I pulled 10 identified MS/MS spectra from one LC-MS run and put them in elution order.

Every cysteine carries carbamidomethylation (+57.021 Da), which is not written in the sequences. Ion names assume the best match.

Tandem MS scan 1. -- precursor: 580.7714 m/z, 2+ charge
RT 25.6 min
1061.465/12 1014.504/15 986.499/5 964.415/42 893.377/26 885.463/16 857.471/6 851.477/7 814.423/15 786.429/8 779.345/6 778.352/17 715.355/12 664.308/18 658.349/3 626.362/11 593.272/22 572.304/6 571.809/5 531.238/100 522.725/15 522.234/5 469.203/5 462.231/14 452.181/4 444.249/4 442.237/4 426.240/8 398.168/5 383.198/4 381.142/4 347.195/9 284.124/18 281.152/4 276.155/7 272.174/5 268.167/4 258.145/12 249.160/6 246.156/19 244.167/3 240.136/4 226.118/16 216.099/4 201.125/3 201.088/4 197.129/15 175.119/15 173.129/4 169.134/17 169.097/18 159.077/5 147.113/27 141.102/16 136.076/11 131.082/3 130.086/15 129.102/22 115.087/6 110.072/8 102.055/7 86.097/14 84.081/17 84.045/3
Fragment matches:
84.045 → Imm-E-H2O
102.055 → Imm-E
141.102 → internal PA-CO
169.097 → internal PA
169.134 → a2
175.119 → y1
197.129 → b2
201.088 → internal EA
246.156 → y2
268.167 → b3
284.124 → internal PAD
398.168 → internal PADN
462.231 → y4
469.203 → internal PADNA
522.234 → y10-H2O++
522.725 → y10-NH3++
531.238 → y10++
593.272 → y5
664.308 → y6
778.352 → y7
893.377 → y8
964.415 → y9
1061.465 → y10
Top hit: VPADNAMSEAR 99%

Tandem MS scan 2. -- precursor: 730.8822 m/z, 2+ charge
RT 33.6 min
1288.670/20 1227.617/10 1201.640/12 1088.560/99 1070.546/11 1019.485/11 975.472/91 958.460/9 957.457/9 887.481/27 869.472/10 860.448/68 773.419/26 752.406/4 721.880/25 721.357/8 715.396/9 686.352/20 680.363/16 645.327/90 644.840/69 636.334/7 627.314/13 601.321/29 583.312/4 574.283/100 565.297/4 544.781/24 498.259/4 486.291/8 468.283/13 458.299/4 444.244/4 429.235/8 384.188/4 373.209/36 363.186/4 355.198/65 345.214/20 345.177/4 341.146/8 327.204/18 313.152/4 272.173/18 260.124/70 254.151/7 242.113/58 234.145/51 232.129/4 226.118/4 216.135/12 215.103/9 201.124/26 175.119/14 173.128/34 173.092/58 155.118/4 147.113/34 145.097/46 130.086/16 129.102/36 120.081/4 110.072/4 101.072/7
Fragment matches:
129.102 → y1-H2O
130.086 → y1-NH3
145.097 → a2
147.113 → y1
173.092 → b2
173.128 → internal SI-CO
201.124 → internal SI
216.135 → y2-H2O
232.129 → a3
234.145 → y2
242.113 → b3-H2O
260.124 → b3
341.146 → internal PNE
345.177 → y3-H2O
345.214 → a4
355.198 → b4-H2O
363.186 → y3
373.209 → b4
429.235 → internal SILD
444.244 → b9++
458.299 → a5
468.283 → b5-H2O
486.291 → b5
544.781 → y10++
574.283 → y5
583.312 → b6-H2O
601.321 → b6
627.314 → y6-H2O
636.334 → y12-NH3++
644.840 → y12++
645.327 → y6
680.363 → y13++
721.880 → parent-H2O++
773.419 → y7
860.448 → y8
869.472 → b9-H2O
887.481 → b9
957.457 → y9-H2O
958.460 → y9-NH3
975.472 → y9
1070.546 → y10-H2O
1088.560 → y10
1201.640 → y11
1227.617 → b12
1288.670 → y12
Top hit: TASILDSKAPNESK 99%

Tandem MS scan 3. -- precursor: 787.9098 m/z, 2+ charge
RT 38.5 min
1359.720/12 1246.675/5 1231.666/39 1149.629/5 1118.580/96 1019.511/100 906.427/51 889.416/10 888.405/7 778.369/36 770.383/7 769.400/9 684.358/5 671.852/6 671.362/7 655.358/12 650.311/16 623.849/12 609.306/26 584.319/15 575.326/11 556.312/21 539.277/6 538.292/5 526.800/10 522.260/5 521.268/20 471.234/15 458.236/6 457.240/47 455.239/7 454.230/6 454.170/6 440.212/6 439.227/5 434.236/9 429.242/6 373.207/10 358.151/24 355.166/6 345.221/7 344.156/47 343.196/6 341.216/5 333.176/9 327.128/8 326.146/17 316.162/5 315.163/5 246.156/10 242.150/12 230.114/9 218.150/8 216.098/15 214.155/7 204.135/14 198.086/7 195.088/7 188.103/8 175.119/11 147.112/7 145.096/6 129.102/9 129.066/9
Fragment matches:
175.119 → y1
188.103 → a2
198.086 → b2-H2O
214.155 → internal QI-CO
216.098 → b2
230.114 → internal TQ
242.150 → internal QI
316.162 → a3
326.146 → b3-H2O
327.128 → b3-NH3
341.216 → internal QIV
343.196 → internal TQI
344.156 → b3
429.242 → a4
434.236 → y4
439.227 → b4-H2O
440.212 → b4-NH3
457.240 → b4
521.268 → y5
539.277 → b5-NH3
556.312 → b5
650.311 → y6
671.362 → y12-H2O++
671.852 → y12-NH3++
778.369 → y7
906.427 → y8
1019.511 → y9
1118.580 → y10
1231.666 → y11
1359.720 → y12
Top hit: NTQIVLQQESGTTR 99%

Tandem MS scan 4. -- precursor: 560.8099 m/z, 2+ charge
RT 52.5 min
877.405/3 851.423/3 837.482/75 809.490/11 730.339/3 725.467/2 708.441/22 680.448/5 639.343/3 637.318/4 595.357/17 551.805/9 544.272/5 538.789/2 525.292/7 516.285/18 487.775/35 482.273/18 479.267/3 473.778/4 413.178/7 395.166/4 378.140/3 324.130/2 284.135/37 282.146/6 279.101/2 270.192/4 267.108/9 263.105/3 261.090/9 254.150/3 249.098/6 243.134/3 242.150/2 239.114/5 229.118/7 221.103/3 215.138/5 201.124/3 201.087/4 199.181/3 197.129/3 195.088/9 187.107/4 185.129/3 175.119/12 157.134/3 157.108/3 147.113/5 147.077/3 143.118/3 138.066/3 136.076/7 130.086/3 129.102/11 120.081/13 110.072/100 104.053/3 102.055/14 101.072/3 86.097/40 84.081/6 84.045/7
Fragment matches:
84.045 → Imm-E-H2O
86.097 → Imm-L/I
102.055 → Imm-E
110.072 → Imm-H
147.077 → y2
195.088 → internal HG
201.124 → internal DL-CO
215.138 → internal IE-CO
229.118 → internal DL
239.114 → internal EH-CO
243.134 → internal IE
249.098 → internal EH-H2O
267.108 → internal EH
270.192 → b2
284.135 → y3
324.130 → internal EHG
395.166 → y4-H2O
413.178 → y4
482.273 → b4
487.775 → b8++
516.285 → b9++
551.805 → parent-H2O++
595.357 → b5
639.343 → y6
680.448 → a6
708.441 → b6
809.490 → a7
837.482 → b7
851.423 → y8
Top hit: RLPDLIEHGA 99%

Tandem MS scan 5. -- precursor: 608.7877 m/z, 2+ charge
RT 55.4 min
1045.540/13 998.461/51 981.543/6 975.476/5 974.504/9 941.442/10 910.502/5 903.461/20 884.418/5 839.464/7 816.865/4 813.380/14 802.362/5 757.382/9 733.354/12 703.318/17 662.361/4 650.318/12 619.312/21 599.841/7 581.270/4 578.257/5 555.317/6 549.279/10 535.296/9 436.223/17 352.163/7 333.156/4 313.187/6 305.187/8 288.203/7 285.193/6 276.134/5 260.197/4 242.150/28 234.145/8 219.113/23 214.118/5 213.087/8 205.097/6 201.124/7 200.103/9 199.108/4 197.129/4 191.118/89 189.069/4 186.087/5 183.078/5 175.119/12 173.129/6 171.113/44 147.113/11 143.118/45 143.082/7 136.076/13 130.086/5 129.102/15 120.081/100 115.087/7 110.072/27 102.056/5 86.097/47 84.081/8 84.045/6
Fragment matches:
84.081 → Imm-K-NH3
120.081 → Imm-F
129.102 → y1-H2O
130.086 → y1-NH3
136.076 → Imm-Y
147.113 → y1
186.087 → internal GGA
191.118 → a2
205.097 → internal FG
219.113 → b2
234.145 → y2
276.134 → b3
333.156 → b4
436.223 → y4
535.296 → y5
650.318 → y6
813.380 → y7
884.418 → y8
941.442 → y9
998.461 → y10
Top hit: AFGGAYDVMASK 99%

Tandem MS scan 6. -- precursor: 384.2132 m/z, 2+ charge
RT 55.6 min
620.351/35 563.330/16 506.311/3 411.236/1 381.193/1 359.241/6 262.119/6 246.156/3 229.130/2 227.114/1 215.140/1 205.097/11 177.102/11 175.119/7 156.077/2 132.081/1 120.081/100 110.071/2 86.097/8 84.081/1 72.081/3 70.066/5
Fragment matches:
86.097 → Imm-L/I
120.081 → Imm-F
175.119 → y1
177.102 → a2
205.097 → b2
229.130 → y2-NH3
246.156 → y2
262.119 → b3
359.241 → y3
506.311 → y4
563.330 → y5
620.351 → y6
Top hit: FGGFLAR 99%

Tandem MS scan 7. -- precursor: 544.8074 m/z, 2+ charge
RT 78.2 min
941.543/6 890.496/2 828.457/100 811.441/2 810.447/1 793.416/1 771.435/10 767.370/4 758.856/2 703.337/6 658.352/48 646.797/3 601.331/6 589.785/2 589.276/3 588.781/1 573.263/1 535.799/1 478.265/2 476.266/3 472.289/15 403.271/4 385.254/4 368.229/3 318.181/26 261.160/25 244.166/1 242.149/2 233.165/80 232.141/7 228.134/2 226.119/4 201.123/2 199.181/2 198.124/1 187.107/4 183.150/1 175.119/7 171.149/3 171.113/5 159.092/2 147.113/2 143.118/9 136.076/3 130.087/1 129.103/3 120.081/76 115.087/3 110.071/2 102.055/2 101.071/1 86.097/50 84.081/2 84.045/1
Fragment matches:
84.045 → Imm-E-H2O
86.097 → Imm-L/I
102.055 → Imm-E
120.081 → Imm-F
143.118 → internal LG-CO
171.113 → internal LG
175.119 → y1
228.134 → internal GLG
233.165 → a2
261.160 → b2
318.181 → b3
368.229 → y3-NH3
385.254 → y3
472.289 → y4
535.799 → parent-H2O++
601.331 → y5
658.352 → y6
771.435 → y7
810.447 → y8-H2O
828.457 → y8
941.543 → y9
Top hit: FLGLGESPLR 99%

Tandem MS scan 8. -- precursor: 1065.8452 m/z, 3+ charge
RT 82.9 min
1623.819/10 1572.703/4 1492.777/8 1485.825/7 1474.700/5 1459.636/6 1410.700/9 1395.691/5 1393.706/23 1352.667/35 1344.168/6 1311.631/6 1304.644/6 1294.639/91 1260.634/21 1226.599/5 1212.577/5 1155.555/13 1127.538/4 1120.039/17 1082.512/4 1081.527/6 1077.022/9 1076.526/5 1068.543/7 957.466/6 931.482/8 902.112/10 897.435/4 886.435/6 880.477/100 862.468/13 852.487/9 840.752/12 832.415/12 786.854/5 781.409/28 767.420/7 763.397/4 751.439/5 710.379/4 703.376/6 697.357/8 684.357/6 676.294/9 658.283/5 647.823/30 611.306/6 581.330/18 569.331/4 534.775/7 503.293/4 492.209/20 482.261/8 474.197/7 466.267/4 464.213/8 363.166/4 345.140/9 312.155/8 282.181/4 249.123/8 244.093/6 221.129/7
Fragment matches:
221.129 → a2
244.093 → internal DQ
249.123 → b2
282.181 → internal PLA
345.140 → internal TGGE
363.166 → b4
464.213 → a5
466.267 → internal PSPLA
474.197 → b5-H2O
492.209 → b5
503.293 → y4
534.775 → y9++
647.823 → y11++
658.283 → b7-H2O
676.294 → b7
697.357 → y12++
703.376 → y6
832.415 → y7
886.435 → b9
931.482 → y8
957.466 → b10
1068.543 → y9
1076.526 → y19++
1077.022 → y19++ 13C
1120.039 → y20++
1155.555 → y21++
1260.634 → y23++
1294.639 → y11
1352.667 → y25++
1393.706 → y12
1459.636 → b15
1492.777 → y13
1623.819 → y14
Top hit: FTGGEPSPLASGDDQIMVVPEHVEAEQISR 99%

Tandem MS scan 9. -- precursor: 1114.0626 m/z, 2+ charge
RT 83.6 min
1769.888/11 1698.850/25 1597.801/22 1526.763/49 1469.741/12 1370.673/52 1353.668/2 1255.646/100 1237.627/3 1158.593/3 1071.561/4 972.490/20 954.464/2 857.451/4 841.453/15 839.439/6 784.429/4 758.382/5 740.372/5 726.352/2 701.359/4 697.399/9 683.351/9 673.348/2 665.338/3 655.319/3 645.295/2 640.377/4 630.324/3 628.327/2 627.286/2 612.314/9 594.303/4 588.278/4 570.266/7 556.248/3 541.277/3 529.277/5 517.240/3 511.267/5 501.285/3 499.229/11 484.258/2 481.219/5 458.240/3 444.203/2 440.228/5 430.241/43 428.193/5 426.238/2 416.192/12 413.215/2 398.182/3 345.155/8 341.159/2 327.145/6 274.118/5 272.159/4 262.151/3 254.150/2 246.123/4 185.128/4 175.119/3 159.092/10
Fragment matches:
159.092 → Imm-W
175.119 → y1
185.128 → b2
246.123 → internal SW-CO
254.150 → b3-H2O
262.151 → y2
272.159 → b3
274.118 → internal SW
327.145 → internal ASW-H2O
345.155 → internal ASW
413.215 → y4-NH3
416.192 → internal ASWA
430.241 → y4
440.228 → b4-H2O
458.240 → b4
501.285 → a5
511.267 → b5-H2O
529.277 → b5
612.314 → b6-H2O
628.327 → y13++
630.324 → b6
640.377 → y6
683.351 → b7-H2O
697.399 → y7
701.359 → b7
740.372 → b8-H2O
758.382 → b8
784.429 → y8
839.439 → b9-H2O
841.453 → y9
857.451 → b9
954.464 → b10-H2O
1071.561 → y11
1158.593 → y12
1237.627 → b13-H2O
1370.673 → y14
1469.741 → y15
1526.763 → y16
1597.801 → y17
1698.850 → y18
1769.888 → y19
Top hit: IASWATAGVDPSVMGSGPIPASR 99%

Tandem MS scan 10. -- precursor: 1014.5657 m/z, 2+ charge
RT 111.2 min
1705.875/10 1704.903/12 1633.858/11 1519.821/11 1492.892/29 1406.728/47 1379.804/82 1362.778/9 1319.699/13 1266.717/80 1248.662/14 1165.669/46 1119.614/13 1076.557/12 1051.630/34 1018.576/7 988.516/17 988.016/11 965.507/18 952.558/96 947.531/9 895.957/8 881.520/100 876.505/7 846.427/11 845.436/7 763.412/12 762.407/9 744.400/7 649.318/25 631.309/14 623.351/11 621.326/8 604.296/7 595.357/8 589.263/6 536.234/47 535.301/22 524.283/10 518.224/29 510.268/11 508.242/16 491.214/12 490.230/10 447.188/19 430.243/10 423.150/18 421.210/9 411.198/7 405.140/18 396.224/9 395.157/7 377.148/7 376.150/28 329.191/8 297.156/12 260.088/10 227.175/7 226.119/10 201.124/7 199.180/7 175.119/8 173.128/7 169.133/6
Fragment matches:
175.119 → y1
199.180 → internal LI-CO
226.119 → internal PQ
227.175 → internal LI
260.088 → b3
297.156 → internal APQ
329.191 → y3
395.157 → a4
396.224 → internal VAPQ
405.140 → b4-H2O
421.210 → internal GSYL
423.150 → b4
430.243 → y4
508.242 → a5
518.224 → b5-H2O
536.234 → b5
621.326 → a6
631.309 → b6-H2O
649.318 → b6
744.400 → b7-H2O
762.407 → b7
845.436 → b8-H2O
876.505 → y16-NH3++
881.520 → y8
952.558 → y9
1051.630 → y10
1076.557 → b10
1165.669 → y11
1266.717 → y12
1362.778 → y13-NH3
1379.804 → y13
1492.892 → y14
Top hit: DGSYLILTNVAPQLLTGPR 90%

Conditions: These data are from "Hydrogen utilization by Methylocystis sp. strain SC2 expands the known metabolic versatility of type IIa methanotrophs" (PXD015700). Sample source (organism): Methylocystis hydrogenophila. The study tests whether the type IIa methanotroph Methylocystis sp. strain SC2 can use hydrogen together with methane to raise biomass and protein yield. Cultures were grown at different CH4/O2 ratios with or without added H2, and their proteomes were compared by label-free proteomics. Recorded for this sample: strain: SC2; material: cells. Protease: trypsin. What were the spectra measured on? Q Exactive.